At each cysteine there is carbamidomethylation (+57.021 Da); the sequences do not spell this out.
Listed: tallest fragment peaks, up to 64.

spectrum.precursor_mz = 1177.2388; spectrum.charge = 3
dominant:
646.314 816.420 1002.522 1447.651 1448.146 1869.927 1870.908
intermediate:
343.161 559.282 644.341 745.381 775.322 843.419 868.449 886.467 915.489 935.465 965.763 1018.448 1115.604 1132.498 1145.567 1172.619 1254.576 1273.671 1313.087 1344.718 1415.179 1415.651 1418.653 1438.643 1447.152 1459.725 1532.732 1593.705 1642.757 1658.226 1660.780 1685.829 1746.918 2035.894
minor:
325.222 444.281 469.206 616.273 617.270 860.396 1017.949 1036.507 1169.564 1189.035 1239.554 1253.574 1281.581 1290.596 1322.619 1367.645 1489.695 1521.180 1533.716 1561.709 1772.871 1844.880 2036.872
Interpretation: ELPVKGFDPGEDTFQPSPEDATGLSVAVSPESAR
ID confidence: 99%
Other candidates: nothing close
Mods: none | Formula: C154H237N39O56 | Monoisotopic mass: 3528.6896 Da | Precursor error: +1.4 ppm | Explained intensity: 48% | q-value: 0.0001 | Species: Ectocarpus siliculosus | Order not fixed by the main ion series: E1-D8, P9-F14, P18-E19, P30-S32, A33-R34
What each peak is: 325.22 internal PVK, 559.28 y5, 644.34 internal PVKGFD, 646.31 y6, 745.38 y7, 816.42 y8, 843.42 y17²⁺, 868.45 b8-H2O, 886.47 b8, 915.49 y9, 935.47 y19²⁺, 1002.52 y10, 1115.60 y11, 1172.62 y12, 1273.67 y13, 1322.62 y26²⁺, 1344.72 y14, 1367.65 b13-H2O, 1459.73 y15, 1532.73 b14, 1642.76 b32²⁺, 1660.78 b15, 1685.83 y17, 1772.87 y18, 1844.88 b17, 1869.93 y19

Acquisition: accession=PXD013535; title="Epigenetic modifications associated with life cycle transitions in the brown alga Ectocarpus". Source species: Ectocarpus siliculosus. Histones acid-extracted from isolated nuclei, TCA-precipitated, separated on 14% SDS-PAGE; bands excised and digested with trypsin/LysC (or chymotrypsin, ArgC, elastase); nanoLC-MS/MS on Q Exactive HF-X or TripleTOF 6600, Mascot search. Cleaved with trypsin. Acquisition: HCD on Q Exactive HF-X.